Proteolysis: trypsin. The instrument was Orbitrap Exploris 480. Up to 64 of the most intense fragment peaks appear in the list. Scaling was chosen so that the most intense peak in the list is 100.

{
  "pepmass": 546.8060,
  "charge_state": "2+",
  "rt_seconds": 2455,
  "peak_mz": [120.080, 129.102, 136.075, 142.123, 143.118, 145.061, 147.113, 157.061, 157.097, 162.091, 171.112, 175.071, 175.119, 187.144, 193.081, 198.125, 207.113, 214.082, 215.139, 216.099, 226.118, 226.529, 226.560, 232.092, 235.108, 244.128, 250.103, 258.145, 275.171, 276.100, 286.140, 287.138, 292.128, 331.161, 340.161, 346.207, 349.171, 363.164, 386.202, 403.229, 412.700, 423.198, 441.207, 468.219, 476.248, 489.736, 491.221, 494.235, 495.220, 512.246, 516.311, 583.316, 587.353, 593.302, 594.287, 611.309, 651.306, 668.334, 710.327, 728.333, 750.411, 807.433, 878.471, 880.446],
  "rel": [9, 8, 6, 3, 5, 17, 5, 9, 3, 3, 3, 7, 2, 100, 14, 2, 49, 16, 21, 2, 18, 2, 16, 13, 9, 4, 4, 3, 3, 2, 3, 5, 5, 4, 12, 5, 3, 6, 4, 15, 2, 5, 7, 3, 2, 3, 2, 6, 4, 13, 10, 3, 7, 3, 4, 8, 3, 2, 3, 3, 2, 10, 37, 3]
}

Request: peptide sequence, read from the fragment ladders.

At charge 2+, a precursor m/z of 546.8060 gives a neutral mass of 1091.597 Da.

y ions: C-terminus first, starting mass water plus a proton (19.018):
y1 147.113: +128.095 = K
y2 275.171: +128.058 = Q
y3 346.207: +71.036 = A
y4 403.229: +57.022 = G
y5 516.311: +113.082 = L/I
y6 587.353: +71.042 = A
y7 750.411: +163.058 = Y
y8 807.433: +57.022 = G
y9 878.471: +71.038 = A
From the end of the y ladder to the whole peptide (MH+): 214.13 = a gap (could be L/I + T, in either order)

Result: (214.13 Da)AGYALGAQK, incomplete where a mass is shown. Each L may be isoleucine.

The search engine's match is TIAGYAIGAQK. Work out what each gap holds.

214.13 Da is TI, whose residues add up to 214.132.
Whole peptide: calculated 1091.598 Da, measured 1091.597.

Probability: 99%
Peaks accounted for:
* 147.113 = y1 +K
* 275.171 = y2 +Q
* 346.207 = y3 +A
* 403.229 = y4 +G
* 516.311 = y5 +I
* 587.353 = y6 +A
* 750.411 = y7 +Y
* 807.433 = y8 +G
* 878.471 = y9 +A
* 215.139 = b2 +TI
* 129.102 = y1-H2O
* 258.145 = y2-NH3
* 386.202 = y4-NH3
* 187.144 = a2
* 143.118 = int(IG-CO)
* 171.112 = int(IG)
* 207.113 = int(YA-CO)
* 235.108 = int(YA)
* 292.128 = int(AGY)
* 363.164 = int(AGYA)
* 136.075 = imm Y